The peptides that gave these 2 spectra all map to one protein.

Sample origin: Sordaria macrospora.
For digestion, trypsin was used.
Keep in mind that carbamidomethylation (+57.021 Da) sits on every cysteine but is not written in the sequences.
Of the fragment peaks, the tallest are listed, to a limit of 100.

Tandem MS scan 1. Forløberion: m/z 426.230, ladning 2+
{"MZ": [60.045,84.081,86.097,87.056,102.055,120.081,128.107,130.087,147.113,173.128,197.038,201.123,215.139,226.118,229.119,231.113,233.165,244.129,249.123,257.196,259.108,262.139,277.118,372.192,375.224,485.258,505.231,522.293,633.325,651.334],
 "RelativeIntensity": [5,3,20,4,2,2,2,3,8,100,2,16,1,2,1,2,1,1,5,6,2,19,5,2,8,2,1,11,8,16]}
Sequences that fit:
1. SLEFLDK	99%
Ion assignments: 60.05 is a1, 84.08 is immonium K-17, 86.10 is immonium L/I, 102.06 is immonium E, 120.08 is immonium F, 130.09 is y1-17, 147.11 is y1, 173.13 is a2, 201.12 is b2, 229.12 is int. LD, 244.13 is y2-18, 249.12 is int. EF-28, 259.11 is int. EF-18, 262.14 is y2, 277.12 is int. EF, 375.22 is y3, 505.23 is int. EFLD, 522.29 is y4, 633.33 is y5-18, 651.33 is y5

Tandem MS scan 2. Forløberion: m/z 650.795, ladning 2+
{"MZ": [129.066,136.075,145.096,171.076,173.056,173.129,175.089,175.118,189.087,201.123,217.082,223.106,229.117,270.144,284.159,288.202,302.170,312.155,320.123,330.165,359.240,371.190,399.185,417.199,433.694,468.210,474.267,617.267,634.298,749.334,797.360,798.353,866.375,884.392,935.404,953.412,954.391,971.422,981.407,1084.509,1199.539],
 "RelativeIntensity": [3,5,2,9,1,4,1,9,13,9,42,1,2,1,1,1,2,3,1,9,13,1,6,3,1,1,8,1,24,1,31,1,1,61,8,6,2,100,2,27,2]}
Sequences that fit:
1. TDLSSYCDALR	99%
Ion assignments: 136.08 is immonium Y, 173.13 is int. LS-28, 175.12 is y1, 189.09 is a2, 201.12 is int. LS, 217.08 is b2, 229.12 is int. DL, 288.20 is y2, 302.17 is a3, 312.16 is b3-18, 330.17 is b3, 359.24 is y3, 399.19 is y6^2, 417.20 is b4, 433.69 is y7-18^2, 474.27 is y4, 617.27 is y5-17, 634.30 is y5, 797.36 is y6, 866.38 is y7-18, 884.39 is y7, 953.41 is y8-18, 954.39 is y8-17, 971.42 is y8, 1084.51 is y9, 1199.54 is y10

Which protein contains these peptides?
Vacuolar proton pump subunit B (SMACR_06242, A0A8S8ZRD6).

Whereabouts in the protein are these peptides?
TDLSSYCDALR (273-283), SLEFLDK (426-432).

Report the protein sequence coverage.
Covered: 18 of 514 residues = 4%.